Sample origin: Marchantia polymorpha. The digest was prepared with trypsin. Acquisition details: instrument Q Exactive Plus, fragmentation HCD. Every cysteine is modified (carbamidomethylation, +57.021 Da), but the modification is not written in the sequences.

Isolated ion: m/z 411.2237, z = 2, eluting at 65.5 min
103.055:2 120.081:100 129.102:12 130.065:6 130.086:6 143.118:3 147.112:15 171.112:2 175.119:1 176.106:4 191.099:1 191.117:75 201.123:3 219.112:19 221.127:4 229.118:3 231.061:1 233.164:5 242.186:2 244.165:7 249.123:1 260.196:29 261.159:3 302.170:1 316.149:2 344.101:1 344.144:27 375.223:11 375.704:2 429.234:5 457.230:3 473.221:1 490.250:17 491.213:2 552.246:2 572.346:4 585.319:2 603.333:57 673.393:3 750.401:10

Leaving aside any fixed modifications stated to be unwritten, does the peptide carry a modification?
No modifications to list.

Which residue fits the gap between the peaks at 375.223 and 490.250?
The distance between the peaks is 115.027, which fits the residue mass of aspartate (D), 115.027.

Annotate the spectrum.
{"147.112": "y1 +K", "260.196": "y2 +L", "375.223": "y3 +D", "490.250": "y4 +D", "603.333": "y5 +L", "302.170": "y5^2", "750.401": "y6 +F", "375.704": "y6^2", "219.112": "b2 +AF", "129.102": "y1-18", "130.086": "y1-17", "242.186": "y2-18", "473.221": "y4-17", "585.319": "y5-18", "191.117": "a2", "201.123": "LD-28 internal", "229.118": "LD internal", "231.061": "DD internal", "233.164": "FL-28 internal", "261.159": "FL internal", "344.144": "LDD internal", "457.230": "LDDL internal", "491.213": "FLDD internal", "120.081": "Imm-F"}

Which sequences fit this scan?
* AFLDDLK (99%)

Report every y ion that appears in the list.
y1, y2, y3, y4, y5 and y6.

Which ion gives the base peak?
The peak at m/z 120.081 comes from Imm-F, that is, the immonium ion of phenylalanine.